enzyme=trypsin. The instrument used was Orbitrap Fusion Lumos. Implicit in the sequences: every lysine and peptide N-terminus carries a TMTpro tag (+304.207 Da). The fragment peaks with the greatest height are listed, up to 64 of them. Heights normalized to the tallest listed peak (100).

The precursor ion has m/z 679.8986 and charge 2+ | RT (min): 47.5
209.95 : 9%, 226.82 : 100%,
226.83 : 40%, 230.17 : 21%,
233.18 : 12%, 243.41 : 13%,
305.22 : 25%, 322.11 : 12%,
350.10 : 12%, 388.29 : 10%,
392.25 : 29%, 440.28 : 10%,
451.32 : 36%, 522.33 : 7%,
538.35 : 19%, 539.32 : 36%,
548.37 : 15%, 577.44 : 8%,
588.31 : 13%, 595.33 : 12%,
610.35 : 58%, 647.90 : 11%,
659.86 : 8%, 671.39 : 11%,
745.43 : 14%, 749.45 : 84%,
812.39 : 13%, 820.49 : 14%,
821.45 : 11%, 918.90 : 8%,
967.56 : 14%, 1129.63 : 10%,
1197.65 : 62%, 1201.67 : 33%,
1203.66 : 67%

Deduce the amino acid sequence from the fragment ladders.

The precursor at m/z 679.8986, charge 2+, has a neutral mass of 1357.783 Da.

y series, reading in from the C-terminus, initial value water plus a proton (19.018):
y1 451.32: +432.30 = K(+304.21)
y2 538.35: +87.03 = S
y4 749.45: +211.10 = a gap that may be N + P (this step gives no order)
y5 820.49: +71.04 = A
y6 967.56: +147.07 = F
End of the y ladder to MH+: 391.23 = S with the terminal +304.21

b series (read from the N-terminus; start 1.007, a proton):
b1 392.25: +391.24 = S with the terminal +304.21
b2 539.32: +147.07 = F
b3 610.35: +71.03 = A
b5 821.45: +211.10 = a gap that may be N + P (this step gives no order)
Difference between MH+ less water and the last b ion: 519.33 = a gap that may be K(+304.21) + S (this step gives no order)

So far the sequence reads SFA{211.10}SK, with masses in place of the unread parts.

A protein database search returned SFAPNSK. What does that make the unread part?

PN weighs 211.096, for the gap of 211.10.
Total: 1357.785 Da calculated, 1357.783 Da from the precursor.

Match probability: 0.99
Explained peaks:
m/z 451.32: y1
m/z 538.35: y2
m/z 749.45: y4
m/z 820.49: y5
m/z 967.56: y6
m/z 392.25: b1
m/z 539.32: b2
m/z 610.35: b3
m/z 821.45: b5
m/z 671.39: parent-NH3 2+
m/z 305.22: whole tag